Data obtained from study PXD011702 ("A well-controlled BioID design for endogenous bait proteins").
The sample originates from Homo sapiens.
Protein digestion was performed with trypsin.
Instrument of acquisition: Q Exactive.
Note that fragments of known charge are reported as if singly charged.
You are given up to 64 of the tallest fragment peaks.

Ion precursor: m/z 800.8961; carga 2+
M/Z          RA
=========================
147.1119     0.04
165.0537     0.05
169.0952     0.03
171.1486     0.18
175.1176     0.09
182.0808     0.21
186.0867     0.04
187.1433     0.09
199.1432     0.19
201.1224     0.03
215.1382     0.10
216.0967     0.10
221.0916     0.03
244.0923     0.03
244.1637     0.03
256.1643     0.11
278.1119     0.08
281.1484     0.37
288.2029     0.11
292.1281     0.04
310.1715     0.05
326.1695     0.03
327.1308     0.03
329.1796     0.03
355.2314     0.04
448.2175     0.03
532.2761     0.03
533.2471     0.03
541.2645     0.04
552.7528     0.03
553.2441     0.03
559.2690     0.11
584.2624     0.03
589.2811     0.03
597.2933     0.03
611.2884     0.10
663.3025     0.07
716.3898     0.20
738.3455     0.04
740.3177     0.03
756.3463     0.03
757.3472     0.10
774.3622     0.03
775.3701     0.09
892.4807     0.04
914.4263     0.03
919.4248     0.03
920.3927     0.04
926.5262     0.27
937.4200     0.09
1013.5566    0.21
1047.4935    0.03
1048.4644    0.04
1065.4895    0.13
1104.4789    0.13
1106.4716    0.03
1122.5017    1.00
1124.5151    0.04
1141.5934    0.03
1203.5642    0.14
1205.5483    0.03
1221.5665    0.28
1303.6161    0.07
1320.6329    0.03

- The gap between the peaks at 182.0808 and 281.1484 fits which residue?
  Subtraction gives 99.0676, which matches the residue mass of valine (V) (99.0684).

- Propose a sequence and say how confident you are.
  ITENTSQYQGVVVY
ID confidence: almost certain, 99%
Next best: none in contention

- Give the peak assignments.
  internal-VV-CO (171.15), y_1 (182.08), internal-QG (186.09), a_2 (187.14), internal-VV (199.14), b_2 (215.14), internal-NT (216.10), internal-EN (244.09), internal-GVV (256.16), y_2 (281.15), internal-QY (292.13), b_3-H2O (326.17), internal-GVVV (355.23), internal-YQGV (448.22), b_5-H2O (541.26), b_5 (559.27), b_7-H2O (756.35), b_7 (774.36), b_8-H2O (919.42), b_8-NH3 (920.39), b_8 (937.42), b_9-NH3 (1048.46), b_9 (1065.49), b_10-H2O (1104.48), b_10 (1122.50), b_11-H2O (1203.56), b_11 (1221.57), b_12-NH3 (1303.62), b_12 (1320.63)

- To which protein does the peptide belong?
  60S ribosome subunit biogenesis protein NIP7 homolog (NIP7, Q9Y221), residues 121 to 134.